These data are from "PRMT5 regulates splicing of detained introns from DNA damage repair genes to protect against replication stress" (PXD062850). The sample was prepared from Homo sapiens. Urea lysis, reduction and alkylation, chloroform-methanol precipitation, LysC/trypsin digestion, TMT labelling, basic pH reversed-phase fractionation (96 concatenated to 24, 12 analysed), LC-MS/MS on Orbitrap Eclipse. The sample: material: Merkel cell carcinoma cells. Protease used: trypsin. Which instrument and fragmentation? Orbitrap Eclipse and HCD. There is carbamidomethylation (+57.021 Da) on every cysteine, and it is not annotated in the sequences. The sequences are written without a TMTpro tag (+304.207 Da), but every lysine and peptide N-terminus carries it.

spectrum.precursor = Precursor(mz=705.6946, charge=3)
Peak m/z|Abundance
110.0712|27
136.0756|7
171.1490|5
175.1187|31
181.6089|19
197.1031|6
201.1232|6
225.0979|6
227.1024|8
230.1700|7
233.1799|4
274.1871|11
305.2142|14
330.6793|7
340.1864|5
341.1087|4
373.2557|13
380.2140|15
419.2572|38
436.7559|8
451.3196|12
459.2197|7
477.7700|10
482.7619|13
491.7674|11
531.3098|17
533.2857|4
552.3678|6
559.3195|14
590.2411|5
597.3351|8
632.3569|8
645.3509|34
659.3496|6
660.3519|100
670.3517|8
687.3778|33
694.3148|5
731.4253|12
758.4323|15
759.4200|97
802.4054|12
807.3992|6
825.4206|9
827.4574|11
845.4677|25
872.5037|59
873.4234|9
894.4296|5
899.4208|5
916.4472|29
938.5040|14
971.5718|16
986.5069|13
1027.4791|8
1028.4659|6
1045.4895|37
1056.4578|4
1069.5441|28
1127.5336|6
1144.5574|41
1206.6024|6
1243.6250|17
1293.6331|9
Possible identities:
* NPEISHM[+15.9949]LNNPELMR, secure, 99%
Mods: oxidation on M7; Chemical formula: C83[13C]7H148N24[15N]2O28S2; Calculated mass: 2114.0573 Da; Matched intensity: 28%; Protein match: Ubiquilin-4 (UBQLN4, Q9NRR5); Measured neutral mass: 2114.062 Da; Residues whose order the peaks leave open: P2-E3, N9-M14
Assigned peaks:
- y1, 175.1187
- y7, 873.4234
- y8, 986.5069
- b1, 419.2572
- b3, 645.3509
- b4, 758.4323
- b5, 845.4677
- b6++, 491.7674
- y9-CH4SO, 1069.5441
- y10-CH4SO, 1206.6024
- y11-CH4SO, 1293.6331
- b5-H2O, 827.4574
- b6-H2O++, 482.7619
- PEI internal, 340.1864
- immonium H, 110.0712
- whole tag, 305.2142